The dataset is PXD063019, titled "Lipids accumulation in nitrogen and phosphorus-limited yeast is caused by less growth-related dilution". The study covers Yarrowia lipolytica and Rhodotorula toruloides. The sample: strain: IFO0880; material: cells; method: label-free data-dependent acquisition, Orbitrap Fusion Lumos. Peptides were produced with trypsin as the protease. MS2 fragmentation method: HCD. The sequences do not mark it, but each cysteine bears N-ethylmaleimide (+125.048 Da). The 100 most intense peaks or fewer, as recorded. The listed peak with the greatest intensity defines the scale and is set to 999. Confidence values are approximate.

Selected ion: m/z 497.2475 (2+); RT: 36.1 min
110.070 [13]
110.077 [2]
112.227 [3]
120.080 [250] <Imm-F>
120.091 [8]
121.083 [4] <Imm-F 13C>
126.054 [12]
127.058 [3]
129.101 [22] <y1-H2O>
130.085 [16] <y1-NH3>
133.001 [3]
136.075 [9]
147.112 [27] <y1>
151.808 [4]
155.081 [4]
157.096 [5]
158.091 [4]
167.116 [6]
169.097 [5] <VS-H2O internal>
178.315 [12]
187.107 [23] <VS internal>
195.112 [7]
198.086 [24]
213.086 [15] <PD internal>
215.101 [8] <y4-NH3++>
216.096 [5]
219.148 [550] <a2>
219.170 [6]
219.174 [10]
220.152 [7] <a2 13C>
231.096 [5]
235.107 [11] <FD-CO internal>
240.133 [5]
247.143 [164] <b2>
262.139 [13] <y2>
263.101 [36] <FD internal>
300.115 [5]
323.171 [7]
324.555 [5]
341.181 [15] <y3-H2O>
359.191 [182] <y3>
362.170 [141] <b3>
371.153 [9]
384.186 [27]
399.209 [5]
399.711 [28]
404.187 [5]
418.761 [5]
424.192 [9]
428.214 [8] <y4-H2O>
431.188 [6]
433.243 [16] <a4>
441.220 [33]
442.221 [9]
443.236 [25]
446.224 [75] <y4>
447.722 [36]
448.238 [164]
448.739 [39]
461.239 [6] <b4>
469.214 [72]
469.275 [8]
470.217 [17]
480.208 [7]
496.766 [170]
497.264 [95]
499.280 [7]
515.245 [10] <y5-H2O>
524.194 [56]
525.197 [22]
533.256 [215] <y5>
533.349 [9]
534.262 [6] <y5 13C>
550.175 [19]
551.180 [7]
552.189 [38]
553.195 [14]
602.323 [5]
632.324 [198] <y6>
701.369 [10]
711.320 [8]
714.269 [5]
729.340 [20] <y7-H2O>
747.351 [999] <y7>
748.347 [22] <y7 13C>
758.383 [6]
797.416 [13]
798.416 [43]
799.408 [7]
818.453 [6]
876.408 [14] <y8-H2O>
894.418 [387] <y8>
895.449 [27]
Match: VFDVSSPDK, 0.99
Modified residues: none
Elemental formula: C44H68N10O16
Error: -1.0 ppm
Bonds covered: 8 of 8